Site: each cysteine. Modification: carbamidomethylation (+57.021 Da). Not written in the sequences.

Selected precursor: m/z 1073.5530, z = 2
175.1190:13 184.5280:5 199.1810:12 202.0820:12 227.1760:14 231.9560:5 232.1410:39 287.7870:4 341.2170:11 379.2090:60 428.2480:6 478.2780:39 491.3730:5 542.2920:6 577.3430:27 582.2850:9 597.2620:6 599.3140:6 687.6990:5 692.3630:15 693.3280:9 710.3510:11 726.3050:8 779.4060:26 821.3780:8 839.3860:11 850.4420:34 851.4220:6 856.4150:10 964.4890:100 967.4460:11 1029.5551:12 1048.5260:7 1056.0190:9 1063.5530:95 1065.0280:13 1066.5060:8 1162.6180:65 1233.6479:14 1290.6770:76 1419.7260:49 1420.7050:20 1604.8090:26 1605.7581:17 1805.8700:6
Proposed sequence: LLNSNGQEGAVVNASDVVFGR (99%)
Formula: C91H148N28O32; Explained intensity: 87%; Backbone bonds with an ion: 19 of 20; From protein: Large ribosomal subunit protein uL4 (rplD, Q2SU28); Protein positions: 5-25; Protein's organism: Burkholderia thailandensis; Neutral mass: 2145.091 Da; Residues the ladder does not order: none
Fragment matches: 175.1190 y1+, 199.1810 a2+, 202.0820 int. NS, 227.1760 b2+, 232.1410 y2+, 341.2170 b3+, 379.2090 y3+, 428.2480 b4+, 478.2780 y4+, 542.2920 b5+, 577.3430 y5+, 582.2850 b6-NH3+, 599.3140 b6+, 692.3630 y6+, 710.3510 y14++, 779.4060 y7+, 839.3860 b8-NH3+, 850.4420 y8+, 851.4220 y17-NH3++, 856.4150 b8+, 964.4890 y9+, 967.4460 b10-NH3+, 1063.5530 y10+, 1065.0280 p-NH3++, 1066.5060 b11-NH3+, 1162.6180 y11+, 1233.6479 y12+, 1290.6770 y13+, 1419.7260 y14+, 1604.8090 y16+, 1805.8700 y18+

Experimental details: Species listed for the study: Homo sapiens and Burkholderia thailandensis. Click reaction with biotin-alkyne and streptavidin enrichment; short SDS-PAGE lane cut into 10 bands, in-gel trypsin digestion; nanoLC C18 coupled to Q Exactive, data-dependent top-15, label-free spectral counting. Conditions of this sample: extract: total lysate (input); fraction: gel band 10. Protease: trypsin. For these measurements the instrument was Q Exactive.